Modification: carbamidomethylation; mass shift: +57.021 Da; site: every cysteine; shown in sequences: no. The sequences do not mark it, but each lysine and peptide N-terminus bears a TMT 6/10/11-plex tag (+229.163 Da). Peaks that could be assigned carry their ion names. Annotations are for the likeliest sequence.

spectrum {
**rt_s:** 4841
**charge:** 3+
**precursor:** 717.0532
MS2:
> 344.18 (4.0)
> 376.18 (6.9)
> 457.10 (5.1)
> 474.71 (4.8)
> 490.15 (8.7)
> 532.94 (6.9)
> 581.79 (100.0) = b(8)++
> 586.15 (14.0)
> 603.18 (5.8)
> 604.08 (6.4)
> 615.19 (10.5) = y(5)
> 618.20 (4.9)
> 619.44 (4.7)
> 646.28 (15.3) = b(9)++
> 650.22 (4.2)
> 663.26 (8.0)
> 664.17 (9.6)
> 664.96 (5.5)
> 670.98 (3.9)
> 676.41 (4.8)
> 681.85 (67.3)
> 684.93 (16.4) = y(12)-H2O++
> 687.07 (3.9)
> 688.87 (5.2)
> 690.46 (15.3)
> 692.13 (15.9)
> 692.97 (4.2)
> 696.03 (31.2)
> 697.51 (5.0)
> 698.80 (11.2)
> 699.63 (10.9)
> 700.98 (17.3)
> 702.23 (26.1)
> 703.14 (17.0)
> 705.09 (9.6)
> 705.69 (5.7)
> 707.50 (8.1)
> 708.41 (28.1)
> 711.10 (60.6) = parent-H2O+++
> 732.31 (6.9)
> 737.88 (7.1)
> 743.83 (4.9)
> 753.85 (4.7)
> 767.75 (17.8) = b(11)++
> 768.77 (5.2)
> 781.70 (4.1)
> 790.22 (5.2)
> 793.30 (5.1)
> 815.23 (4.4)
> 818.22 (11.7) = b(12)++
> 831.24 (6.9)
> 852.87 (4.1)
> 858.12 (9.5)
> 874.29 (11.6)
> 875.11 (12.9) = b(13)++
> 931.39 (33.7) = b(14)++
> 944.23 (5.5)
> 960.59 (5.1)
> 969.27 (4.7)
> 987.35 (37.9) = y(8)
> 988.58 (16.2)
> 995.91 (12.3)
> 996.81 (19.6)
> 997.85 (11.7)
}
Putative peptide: TFREQGVDENETLLLR (confidence 99%)
Precursor error: -0.0 ppm
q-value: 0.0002
From protein: Talin-2 (Tln2, Q71LX4)
Position in protein: 181-196
Precursor neutral mass: 2148.138 Da
Order not shown by the fragments: T1-D8, N10-E11, L15-R16

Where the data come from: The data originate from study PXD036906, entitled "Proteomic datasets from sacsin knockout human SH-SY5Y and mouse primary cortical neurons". Organism of origin: Mus musculus. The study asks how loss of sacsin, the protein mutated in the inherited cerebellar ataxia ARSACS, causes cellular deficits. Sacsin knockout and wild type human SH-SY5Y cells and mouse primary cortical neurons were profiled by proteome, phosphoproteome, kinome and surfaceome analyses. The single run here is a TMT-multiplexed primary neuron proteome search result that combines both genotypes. Digested with trypsin. Peptide fragmentation: CID. Fragment tolerance: 0.5 m/z.